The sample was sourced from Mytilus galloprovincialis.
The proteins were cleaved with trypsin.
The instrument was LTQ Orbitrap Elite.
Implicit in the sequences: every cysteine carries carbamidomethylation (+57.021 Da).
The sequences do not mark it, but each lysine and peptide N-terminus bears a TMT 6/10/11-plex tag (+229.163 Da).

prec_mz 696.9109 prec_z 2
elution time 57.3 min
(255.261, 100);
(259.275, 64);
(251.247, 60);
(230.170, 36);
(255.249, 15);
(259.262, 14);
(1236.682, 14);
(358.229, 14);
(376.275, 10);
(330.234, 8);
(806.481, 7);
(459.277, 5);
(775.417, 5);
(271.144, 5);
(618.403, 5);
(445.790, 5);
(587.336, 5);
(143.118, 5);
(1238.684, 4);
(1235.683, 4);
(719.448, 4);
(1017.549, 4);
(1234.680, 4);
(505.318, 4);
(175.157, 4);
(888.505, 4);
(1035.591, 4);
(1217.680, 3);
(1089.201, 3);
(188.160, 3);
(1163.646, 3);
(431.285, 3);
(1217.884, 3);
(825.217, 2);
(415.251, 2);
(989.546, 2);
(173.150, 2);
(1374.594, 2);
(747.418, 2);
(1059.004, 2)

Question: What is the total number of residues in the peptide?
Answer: Length: 8 residues.

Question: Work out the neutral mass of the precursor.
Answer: Result 1391.807 Da; calc: (m/z − 1.00728) × 2.

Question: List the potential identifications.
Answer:
- QTQSTLEK (prob. 0.99)

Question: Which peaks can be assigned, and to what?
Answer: y1 (376.28), y2 (505.32), y3 (618.40), y4 (719.45), y5 (806.48), y7 (1035.59), b1 (358.23), b2 (459.28), b3 (587.34), b5 (775.42), b6 (888.51), b7 (1017.55), a1 (330.23), a2 (431.29), a5 (747.42), a7 (989.55), cleaved tag (230.17)

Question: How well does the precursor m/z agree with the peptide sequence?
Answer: We calculate m/z 696.9086, so the error is +3.3 ppm.

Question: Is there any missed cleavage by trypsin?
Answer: The peptide contains none.